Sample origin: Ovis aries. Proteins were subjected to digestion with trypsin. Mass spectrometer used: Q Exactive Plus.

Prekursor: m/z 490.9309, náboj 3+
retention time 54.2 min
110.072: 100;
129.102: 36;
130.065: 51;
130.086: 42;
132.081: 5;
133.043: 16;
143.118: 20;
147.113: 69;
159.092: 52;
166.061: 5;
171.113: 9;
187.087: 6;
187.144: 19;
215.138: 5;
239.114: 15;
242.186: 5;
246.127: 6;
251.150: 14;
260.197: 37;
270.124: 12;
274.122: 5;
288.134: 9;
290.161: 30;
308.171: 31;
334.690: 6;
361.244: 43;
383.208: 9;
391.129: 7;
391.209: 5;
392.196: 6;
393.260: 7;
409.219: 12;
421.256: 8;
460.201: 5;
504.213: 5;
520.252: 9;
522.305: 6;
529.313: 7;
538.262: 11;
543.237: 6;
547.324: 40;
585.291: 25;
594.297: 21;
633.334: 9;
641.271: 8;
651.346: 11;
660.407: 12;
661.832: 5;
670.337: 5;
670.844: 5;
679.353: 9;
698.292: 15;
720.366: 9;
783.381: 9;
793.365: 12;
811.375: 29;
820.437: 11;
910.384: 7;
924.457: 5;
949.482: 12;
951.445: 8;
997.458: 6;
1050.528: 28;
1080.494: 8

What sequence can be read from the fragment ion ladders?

Precursor record: m/z 490.9309 | charge 3+ | neutral mass 1469.771 Da.

y series, reading in from the C-terminus, initial value water plus a proton (19.018):
y1 147.113: +128.095 = K
y2 260.197: +113.084 = L/I
y3 361.244: +101.047 = T
y4 547.324: +186.080 = W
y5 660.407: +113.083 = L/I
y6 820.437: +160.030 = C(+57.02)
y7 949.482: +129.045 = E
y8 1050.528: +101.046 = T
The gap from the last y ion to the whole peptide (MH+) is 420.25, which corresponds to an unresolved gap

b ladder as read from the N-terminus, with a proton (1.007) as the base:
b2 171.113: +170.106 = a gap that fits A + V, or G + L/I (order open)
b4 421.256: +250.143 = a gap that fits H + L/I (order open)
b5 522.305: +101.049 = T
b6 651.346: +129.041 = E
b7 811.375: +160.029 = C(+57.02)
b8 924.457: +113.082 = L/I

What the steps support is [170.106][250.143]TEC(cam)LWTLK; they leave the rest open. L stands for leucine or isoleucine, which have the same mass.

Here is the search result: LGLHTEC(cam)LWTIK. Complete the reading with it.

The gap of 170.106 is LG, calculated 170.106.
The gap of 250.143 is LH, calculated 250.143.
Whole peptide: calculated 1469.770 Da, measured 1469.771.

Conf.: 99%
Identified fragments: 110.072 [Imm-H], 129.102 [y1-H2O], 130.086 [y1-NH3], 133.043 [Imm-C(cam)], 143.118 [a2], 147.113 [y1], 159.092 [Imm-W], 171.113 [b2], 187.144 [internal TI-CO], 215.138 [internal TI], 239.114 [internal HT], 242.186 [y2-H2O], 246.127 [internal C(cam)L-CO], 251.150 [internal LH], 260.197 [y2], 270.124 [internal WT-H2O], 274.122 [internal C(cam)L], 288.134 [internal WT], 308.171 [internal GLH], 361.244 [y3], 391.129 [internal TEC(cam)], 393.260 [a4], 409.219 [internal GLHT], 421.256 [b4], 460.201 [internal C(cam)LW], 504.213 [internal TEC(cam)L], 522.305 [b5], 529.313 [y4-H2O], 547.324 [y4], 585.291 [y9-H2O(2+)], 594.297 [y9(2+)], 633.334 [b6-H2O], 651.346 [b6], 660.407 [y5], 679.353 [y11(2+)], 783.381 [a7], 793.365 [b7-H2O], 811.375 [b7], 820.437 [y6], 924.457 [b8], 949.482 [y7], 1050.528 [y8]